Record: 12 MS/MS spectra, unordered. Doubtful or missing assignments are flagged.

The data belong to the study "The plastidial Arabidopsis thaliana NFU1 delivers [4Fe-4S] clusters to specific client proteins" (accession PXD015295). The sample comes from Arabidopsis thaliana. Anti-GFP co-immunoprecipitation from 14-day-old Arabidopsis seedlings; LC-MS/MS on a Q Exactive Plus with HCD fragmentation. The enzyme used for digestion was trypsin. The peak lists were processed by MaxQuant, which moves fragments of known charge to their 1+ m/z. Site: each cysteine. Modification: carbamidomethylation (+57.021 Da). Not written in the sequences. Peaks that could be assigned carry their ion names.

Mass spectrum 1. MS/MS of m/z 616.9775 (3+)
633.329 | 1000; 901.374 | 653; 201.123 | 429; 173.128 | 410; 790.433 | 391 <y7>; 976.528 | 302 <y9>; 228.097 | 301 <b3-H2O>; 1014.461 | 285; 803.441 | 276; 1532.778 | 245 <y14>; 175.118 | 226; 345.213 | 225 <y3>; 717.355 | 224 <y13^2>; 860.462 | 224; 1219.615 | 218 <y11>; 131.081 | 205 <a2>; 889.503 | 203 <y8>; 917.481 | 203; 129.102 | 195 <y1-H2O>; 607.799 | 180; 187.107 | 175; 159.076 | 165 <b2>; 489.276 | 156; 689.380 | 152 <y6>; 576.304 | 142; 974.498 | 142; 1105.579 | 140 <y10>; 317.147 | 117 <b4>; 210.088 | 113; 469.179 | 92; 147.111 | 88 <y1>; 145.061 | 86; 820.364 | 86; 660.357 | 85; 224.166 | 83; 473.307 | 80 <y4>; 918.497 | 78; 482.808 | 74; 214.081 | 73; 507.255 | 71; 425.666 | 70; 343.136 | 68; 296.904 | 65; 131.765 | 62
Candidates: {"ASSAVDVNESVTSEKPTK": "secure, 99%"}
Precursor mass error: -0.3 ppm
Bond coverage: 12 of 17
Neutral mass: 1847.911 Da

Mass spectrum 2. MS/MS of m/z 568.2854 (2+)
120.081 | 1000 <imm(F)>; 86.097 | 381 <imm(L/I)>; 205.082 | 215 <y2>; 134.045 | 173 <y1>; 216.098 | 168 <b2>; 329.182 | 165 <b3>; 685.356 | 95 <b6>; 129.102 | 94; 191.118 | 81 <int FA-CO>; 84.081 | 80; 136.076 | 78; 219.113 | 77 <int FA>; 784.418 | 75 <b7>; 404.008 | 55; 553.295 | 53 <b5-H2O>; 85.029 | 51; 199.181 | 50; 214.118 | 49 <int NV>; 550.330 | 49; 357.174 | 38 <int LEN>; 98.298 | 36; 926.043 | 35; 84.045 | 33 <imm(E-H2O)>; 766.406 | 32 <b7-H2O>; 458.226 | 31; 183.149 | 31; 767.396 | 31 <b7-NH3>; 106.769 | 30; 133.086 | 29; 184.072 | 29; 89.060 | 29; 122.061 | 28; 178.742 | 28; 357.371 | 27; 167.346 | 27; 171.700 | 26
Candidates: {"SQLLENVFAD": "secure, 99%"}
Precursor mass error: +0.5 ppm
Bond coverage: 6 of 9
Neutral mass: 1134.556 Da

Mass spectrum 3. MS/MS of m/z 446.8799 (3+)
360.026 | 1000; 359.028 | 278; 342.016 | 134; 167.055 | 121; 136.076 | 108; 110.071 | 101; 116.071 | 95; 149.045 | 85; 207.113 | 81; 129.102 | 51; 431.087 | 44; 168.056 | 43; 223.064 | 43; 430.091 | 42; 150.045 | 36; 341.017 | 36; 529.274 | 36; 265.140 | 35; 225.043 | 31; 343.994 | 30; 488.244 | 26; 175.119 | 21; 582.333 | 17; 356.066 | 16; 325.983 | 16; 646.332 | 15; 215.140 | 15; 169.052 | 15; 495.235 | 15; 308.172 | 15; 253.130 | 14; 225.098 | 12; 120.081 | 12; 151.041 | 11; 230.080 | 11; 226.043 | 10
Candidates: unidentified
Neutral mass: 1337.618 Da

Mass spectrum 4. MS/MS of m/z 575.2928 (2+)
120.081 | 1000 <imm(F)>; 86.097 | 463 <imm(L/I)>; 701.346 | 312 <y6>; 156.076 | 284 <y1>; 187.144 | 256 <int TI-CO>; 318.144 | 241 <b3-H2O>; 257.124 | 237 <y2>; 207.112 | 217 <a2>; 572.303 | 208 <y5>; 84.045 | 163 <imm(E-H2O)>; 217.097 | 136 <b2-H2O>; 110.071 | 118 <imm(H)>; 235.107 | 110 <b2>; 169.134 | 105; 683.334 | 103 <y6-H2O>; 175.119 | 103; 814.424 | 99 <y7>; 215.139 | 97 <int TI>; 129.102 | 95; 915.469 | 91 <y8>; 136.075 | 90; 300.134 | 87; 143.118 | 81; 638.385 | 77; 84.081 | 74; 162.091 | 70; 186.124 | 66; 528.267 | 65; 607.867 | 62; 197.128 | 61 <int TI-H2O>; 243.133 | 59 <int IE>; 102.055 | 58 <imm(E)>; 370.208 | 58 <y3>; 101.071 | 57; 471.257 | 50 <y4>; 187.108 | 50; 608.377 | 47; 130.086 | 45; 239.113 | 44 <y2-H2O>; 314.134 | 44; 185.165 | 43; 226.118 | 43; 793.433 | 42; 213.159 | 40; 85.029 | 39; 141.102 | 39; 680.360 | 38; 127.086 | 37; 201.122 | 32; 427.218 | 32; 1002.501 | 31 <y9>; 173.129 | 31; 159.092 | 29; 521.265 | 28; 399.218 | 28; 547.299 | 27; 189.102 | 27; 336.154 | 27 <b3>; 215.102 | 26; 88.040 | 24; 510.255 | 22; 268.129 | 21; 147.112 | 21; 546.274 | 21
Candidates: {"FSTIETTLTH": "secure, 99%"}
Precursor mass error: -0.3 ppm
Bond coverage: 9 of 9
Species: Arabidopsis thaliana
Neutral mass: 1148.571 Da

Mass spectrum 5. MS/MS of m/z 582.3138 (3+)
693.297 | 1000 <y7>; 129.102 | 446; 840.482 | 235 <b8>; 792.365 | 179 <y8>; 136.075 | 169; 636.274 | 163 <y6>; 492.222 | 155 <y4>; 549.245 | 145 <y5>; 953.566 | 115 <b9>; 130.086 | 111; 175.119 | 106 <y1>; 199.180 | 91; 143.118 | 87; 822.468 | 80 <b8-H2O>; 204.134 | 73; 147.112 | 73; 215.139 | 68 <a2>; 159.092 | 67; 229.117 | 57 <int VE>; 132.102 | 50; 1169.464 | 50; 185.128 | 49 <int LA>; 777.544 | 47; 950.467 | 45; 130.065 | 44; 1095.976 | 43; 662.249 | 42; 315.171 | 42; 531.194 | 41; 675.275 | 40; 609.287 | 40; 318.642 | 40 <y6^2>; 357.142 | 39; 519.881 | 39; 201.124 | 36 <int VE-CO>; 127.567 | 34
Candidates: {"ELKVELAGLVGSGP(ox)M(ox)GR": "uncertain, 40%", "anything else": "uncertain, 60%"}
Neutral mass: 1743.920 Da

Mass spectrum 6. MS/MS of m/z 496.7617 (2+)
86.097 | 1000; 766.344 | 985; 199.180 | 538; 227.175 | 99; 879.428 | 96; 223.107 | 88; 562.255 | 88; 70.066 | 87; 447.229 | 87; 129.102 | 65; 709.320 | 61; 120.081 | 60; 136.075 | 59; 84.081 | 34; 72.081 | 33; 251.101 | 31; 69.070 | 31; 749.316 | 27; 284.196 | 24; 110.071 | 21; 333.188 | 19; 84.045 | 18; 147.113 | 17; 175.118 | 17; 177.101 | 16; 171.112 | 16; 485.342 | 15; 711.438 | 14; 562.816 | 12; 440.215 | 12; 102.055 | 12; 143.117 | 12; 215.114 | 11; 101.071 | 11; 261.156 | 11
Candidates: unassigned
Neutral mass: 991.509 Da

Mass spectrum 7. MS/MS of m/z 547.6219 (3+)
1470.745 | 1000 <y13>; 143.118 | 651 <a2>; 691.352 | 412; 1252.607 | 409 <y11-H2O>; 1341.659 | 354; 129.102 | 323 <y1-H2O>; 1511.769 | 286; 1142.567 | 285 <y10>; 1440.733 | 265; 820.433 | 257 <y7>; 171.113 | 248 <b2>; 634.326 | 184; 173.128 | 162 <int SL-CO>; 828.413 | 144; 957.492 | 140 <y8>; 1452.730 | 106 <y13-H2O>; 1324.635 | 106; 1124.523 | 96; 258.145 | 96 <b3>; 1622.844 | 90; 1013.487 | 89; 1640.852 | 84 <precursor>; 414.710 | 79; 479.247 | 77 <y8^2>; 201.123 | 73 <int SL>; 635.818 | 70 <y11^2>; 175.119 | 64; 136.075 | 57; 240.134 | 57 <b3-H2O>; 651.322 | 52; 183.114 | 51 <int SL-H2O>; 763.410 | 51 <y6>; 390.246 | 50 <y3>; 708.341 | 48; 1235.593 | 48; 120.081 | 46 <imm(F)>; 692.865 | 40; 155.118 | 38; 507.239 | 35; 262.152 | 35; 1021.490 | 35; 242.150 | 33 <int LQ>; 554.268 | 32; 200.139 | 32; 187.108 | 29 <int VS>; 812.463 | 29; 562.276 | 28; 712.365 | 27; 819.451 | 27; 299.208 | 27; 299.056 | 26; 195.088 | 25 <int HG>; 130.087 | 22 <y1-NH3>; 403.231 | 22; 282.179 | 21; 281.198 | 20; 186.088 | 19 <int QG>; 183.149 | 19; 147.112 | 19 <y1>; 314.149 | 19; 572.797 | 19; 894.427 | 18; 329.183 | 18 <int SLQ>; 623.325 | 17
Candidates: {"AVSLQGQHGPFQ(deam)SRK": "probable, 95%"}
Precursor mass error: +0.5 ppm
Bond coverage: 9 of 14
Neutral mass: 1639.844 Da

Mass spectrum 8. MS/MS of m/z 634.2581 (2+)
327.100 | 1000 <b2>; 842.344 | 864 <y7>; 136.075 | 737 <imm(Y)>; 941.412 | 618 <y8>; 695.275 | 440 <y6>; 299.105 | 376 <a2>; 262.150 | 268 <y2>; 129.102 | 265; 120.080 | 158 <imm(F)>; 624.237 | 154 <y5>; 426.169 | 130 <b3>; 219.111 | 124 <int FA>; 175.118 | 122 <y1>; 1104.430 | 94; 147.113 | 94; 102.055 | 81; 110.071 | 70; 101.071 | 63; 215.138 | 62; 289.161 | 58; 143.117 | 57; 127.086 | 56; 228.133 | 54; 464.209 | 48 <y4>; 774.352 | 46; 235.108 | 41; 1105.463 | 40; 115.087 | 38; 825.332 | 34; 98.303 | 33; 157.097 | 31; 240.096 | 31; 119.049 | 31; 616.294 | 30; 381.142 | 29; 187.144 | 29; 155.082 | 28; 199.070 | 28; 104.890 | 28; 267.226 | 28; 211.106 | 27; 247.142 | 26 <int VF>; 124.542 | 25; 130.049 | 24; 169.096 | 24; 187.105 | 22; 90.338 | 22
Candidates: {"YM(diox)VFACSDSR": "probable, 90%"}
Precursor mass error: +0.6 ppm
Bond coverage: 7 of 9
Neutral mass: 1266.502 Da

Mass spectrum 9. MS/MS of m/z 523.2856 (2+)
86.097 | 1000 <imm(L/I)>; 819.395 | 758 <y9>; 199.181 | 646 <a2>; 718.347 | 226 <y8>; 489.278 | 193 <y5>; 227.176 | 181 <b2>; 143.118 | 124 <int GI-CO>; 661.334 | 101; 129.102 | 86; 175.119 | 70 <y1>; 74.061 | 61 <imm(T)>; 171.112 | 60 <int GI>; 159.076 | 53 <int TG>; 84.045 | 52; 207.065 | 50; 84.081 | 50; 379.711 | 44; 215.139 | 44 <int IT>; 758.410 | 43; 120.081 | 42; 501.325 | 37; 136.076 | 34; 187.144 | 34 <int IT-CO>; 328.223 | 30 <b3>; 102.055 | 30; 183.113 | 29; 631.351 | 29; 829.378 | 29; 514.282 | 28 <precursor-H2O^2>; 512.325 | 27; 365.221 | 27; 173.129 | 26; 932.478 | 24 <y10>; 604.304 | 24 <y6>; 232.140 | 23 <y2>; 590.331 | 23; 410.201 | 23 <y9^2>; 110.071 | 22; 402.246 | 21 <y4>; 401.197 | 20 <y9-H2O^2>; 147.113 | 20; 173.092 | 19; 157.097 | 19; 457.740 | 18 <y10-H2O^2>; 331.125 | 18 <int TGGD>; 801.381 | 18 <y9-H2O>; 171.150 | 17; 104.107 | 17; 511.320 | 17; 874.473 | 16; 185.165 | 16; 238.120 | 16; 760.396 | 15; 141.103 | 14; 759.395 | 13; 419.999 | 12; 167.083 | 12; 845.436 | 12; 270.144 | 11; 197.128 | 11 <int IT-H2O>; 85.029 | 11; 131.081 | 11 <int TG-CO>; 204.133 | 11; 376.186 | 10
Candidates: {"LITGGDSGIGR": "secure, 99%"}
Precursor mass error: +0.3 ppm
Bond coverage: 8 of 10
Neutral mass: 1044.557 Da

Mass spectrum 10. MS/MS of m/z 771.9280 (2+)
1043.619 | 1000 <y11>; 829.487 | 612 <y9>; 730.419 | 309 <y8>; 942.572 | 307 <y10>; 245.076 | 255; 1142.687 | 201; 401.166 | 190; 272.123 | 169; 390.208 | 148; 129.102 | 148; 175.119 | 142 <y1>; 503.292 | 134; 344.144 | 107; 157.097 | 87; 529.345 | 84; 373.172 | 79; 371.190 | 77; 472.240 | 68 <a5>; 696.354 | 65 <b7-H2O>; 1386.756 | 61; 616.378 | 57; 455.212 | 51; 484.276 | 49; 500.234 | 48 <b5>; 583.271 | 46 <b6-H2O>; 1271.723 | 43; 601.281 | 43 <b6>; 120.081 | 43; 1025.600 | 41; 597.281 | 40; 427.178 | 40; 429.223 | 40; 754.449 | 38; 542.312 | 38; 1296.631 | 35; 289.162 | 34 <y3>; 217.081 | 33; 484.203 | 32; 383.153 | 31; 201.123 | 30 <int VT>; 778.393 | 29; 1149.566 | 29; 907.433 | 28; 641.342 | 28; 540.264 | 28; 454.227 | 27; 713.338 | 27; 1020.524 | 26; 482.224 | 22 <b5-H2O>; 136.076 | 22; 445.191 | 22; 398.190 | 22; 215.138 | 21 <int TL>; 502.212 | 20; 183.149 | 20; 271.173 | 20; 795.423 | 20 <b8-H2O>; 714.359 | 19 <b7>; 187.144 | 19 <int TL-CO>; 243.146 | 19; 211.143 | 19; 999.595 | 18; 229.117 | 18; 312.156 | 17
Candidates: {"ATTEPTLVLVTGAGGR": "uncertain, 50%", "ATTEPLTVLVTGAGGR": "outside chance, 10%", "anything else": "uncertain, 40%"}
The order of two neighbouring residues is in doubt.
Neutral mass: 1541.841 Da

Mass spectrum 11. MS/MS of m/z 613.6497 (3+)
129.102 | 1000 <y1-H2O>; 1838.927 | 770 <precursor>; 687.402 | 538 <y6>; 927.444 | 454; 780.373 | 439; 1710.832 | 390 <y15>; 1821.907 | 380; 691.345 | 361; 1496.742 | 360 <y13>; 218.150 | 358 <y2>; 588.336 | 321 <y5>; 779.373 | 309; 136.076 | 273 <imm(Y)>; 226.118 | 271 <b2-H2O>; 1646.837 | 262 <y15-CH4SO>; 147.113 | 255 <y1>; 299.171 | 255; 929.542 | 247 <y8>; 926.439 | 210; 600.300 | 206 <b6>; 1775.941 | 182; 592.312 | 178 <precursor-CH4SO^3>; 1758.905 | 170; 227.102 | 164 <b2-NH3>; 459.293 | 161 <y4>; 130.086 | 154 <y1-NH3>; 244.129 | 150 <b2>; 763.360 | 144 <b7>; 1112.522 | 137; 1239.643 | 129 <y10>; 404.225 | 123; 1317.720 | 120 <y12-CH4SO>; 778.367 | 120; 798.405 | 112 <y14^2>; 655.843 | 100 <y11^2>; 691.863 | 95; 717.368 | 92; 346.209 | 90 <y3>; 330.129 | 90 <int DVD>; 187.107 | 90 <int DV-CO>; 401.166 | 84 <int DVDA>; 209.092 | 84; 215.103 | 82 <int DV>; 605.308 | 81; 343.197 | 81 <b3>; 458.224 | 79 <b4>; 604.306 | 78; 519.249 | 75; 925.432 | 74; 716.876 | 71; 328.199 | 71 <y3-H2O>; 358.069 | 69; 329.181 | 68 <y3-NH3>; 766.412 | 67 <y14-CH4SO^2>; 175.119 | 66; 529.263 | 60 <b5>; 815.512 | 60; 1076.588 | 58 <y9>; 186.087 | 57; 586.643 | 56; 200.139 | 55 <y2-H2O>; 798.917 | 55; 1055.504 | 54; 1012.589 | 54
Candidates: {"KDVDAAYM(ox)NKVELQAK": "probable, 90%"}
Precursor mass error: +1.6 ppm
Bond coverage: 14 of 15
Neutral mass: 1837.927 Da

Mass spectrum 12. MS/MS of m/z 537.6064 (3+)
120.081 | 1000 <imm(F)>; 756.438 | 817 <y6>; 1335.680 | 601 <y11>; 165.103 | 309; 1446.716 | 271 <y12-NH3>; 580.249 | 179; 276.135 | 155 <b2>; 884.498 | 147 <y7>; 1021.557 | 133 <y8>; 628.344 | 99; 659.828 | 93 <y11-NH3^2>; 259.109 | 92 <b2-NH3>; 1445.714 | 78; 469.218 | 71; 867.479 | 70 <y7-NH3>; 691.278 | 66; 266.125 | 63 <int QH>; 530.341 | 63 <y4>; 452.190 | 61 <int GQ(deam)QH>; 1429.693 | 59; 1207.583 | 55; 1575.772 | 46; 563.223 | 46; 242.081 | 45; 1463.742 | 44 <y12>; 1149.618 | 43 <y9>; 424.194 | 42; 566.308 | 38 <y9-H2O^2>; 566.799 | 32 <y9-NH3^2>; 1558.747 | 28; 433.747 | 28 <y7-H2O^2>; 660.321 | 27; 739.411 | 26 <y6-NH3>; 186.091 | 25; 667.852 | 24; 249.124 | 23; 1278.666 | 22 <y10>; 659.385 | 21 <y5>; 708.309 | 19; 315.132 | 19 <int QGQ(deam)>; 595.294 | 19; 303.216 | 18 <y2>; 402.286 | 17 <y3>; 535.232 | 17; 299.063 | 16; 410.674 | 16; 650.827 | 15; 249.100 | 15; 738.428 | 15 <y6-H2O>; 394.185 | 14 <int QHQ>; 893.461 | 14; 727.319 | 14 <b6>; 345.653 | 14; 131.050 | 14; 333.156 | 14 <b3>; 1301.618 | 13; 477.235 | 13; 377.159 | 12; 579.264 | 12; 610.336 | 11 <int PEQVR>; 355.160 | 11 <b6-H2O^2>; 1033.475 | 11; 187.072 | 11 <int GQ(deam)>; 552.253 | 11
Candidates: {"FQGQ(deam)QHQPEQVRK": "probable, 95%"}
Precursor mass error: +0.8 ppm
Bond coverage: 11 of 12
Neutral mass: 1609.797 Da